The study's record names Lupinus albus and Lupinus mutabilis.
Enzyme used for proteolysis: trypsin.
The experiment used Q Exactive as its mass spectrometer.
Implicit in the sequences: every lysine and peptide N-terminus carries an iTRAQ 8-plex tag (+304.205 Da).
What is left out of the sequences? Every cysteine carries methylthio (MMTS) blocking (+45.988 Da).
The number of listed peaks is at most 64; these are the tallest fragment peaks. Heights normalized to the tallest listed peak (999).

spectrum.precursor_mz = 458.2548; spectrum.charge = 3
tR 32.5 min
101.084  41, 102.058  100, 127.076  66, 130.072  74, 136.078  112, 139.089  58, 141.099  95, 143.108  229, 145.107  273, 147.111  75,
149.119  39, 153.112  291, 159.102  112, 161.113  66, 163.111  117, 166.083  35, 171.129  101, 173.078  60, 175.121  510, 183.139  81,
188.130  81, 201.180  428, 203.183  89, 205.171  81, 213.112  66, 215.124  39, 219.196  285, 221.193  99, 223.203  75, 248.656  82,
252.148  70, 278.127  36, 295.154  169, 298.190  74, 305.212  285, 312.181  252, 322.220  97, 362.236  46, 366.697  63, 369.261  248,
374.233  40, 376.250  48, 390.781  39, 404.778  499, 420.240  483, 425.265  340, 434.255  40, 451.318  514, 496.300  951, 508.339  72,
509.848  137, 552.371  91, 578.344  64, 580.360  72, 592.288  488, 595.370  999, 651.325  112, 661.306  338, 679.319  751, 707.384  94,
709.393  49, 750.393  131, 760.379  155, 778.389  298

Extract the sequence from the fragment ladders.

The precursor appears at m/z 458.2548 with charge 3+; its neutral mass is 1371.743 Da.

y series, reading in from the C-terminus, initial value water plus a proton (19.018):
y1 175.121: +156.103 = R
y2 312.181: +137.060 = H
y3 425.265: +113.084 = L/I
y4 496.300: +71.035 = A
y5 595.370: +99.070 = V
How far from the last y ion to MH+? 777.38 = an open gap

b series, N-terminal residue first, counted from a proton (1.007):
b1 420.240: +419.233 = D with the terminal +304.21
b3 592.288: +172.048 = a gap consistent with D + G
b4 679.319: +87.031 = S
b5 778.389: +99.070 = V

These singly charged ions give only part of the sequence: D{172.048}SVVALHR. Read L as L or I.

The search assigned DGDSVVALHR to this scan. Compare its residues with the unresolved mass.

GD accounts for the 172.048 gap (calc. 172.048).
Calculated mass 1371.741 Da; observed 1371.743 Da.

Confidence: 99%
Fragment ions: y1 = 175.121 | y2 = 312.181 | y3 = 425.265 | y4 = 496.300 | y4(2+) = 248.656 | y5 = 595.370 | y5(2+) = 298.190 | b1 = 420.240 | b3 = 592.288 | b4 = 679.319 | b5 = 778.389 | y2-NH3 = 295.154 | y5-NH3 = 578.344 | b4-H2O = 661.306 | b5-H2O = 760.379 | a4 = 651.325 | a5 = 750.393 | intact tag = 305.212